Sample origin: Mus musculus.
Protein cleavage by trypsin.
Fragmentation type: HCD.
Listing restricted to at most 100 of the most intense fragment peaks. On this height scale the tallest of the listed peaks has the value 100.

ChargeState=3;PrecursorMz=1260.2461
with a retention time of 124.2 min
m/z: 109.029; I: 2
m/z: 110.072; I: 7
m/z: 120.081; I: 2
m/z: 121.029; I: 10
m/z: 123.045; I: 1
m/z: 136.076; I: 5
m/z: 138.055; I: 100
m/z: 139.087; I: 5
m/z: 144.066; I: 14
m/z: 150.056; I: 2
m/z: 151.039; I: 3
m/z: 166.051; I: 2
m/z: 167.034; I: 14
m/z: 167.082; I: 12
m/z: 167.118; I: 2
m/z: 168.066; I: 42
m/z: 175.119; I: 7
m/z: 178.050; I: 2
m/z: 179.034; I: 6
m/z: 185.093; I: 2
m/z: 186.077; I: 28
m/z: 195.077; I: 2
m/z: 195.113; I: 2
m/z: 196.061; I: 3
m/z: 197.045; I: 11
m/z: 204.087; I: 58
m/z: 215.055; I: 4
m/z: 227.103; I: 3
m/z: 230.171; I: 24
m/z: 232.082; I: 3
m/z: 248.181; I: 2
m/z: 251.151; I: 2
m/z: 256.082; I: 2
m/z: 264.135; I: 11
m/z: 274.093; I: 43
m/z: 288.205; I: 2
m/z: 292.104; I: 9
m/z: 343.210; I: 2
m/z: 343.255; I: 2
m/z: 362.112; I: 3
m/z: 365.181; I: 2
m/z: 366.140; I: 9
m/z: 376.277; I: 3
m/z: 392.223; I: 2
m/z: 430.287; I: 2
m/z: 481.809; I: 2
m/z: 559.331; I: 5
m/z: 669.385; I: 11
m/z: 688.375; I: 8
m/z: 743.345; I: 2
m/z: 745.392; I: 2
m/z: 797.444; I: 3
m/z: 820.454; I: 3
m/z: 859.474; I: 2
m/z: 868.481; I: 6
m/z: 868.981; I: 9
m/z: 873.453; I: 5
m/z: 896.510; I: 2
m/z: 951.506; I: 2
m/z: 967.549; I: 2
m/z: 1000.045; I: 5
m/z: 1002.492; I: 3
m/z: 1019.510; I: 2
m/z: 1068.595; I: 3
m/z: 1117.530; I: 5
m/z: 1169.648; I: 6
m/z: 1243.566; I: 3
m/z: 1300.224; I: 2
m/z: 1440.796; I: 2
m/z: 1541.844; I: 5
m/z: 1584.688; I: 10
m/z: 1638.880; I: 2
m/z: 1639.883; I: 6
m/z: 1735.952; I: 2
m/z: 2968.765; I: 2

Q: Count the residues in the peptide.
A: Residue count: 32.

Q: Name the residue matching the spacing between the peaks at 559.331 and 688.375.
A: A difference of 129.044 is observed; it matches glutamate (E), residue mass 129.043.

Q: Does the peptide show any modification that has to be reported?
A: Yes, a TMT 6/10/11-plex tag on the N-terminus, phosphorylation on S9 and phosphorylation on S16.

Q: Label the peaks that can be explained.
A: {"175.119": "y1 +R", "288.205": "y2 +L", "669.385": "y5 +PFH", "797.444": "y6 +Q", "896.510": "y7 +V", "967.549": "y8 +A", "1068.595": "y9 +T", "1169.648": "y10 +T", "1440.796": "y13 +GTL", "1541.844": "y14 +T", "1735.952": "y16 +PP", "868.481": "y16²⁺", "343.255": "b1 +(tmt)-L", "430.287": "b2 +S", "559.331": "b3 +E", "688.375": "b4 +E", "745.392": "b5 +G", "873.453": "b6 +Q", "1002.492": "b7 +E", "1117.530": "b8 +D", "859.474": "y16-H2O²⁺", "1000.045": "y19-H3PO4²⁺", "1243.566": "b10-H3PO4", "1584.688": "b13-H3PO4", "110.072": "Imm-H", "120.081": "Imm-F", "230.171": "cleaved tag", "868.981": "y16²⁺ isotope"}

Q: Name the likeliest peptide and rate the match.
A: {"(tmt)-LSEEGQEDS(ph)GPEDPPS(ph)PPTGTLTTAVQPFHLR": 0.99}

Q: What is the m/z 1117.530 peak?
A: m/z 1117.530 represents b8, namely the first 8 residues (LSEEGQED), charge 1+.

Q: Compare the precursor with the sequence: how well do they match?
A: The error is +4.0 ppm, given a calculated m/z of 1260.2411.

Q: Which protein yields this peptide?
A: U5 small nuclear ribonucleoprotein TSSC4 (Tssc4, Q9JHE7), residues 49 to 80.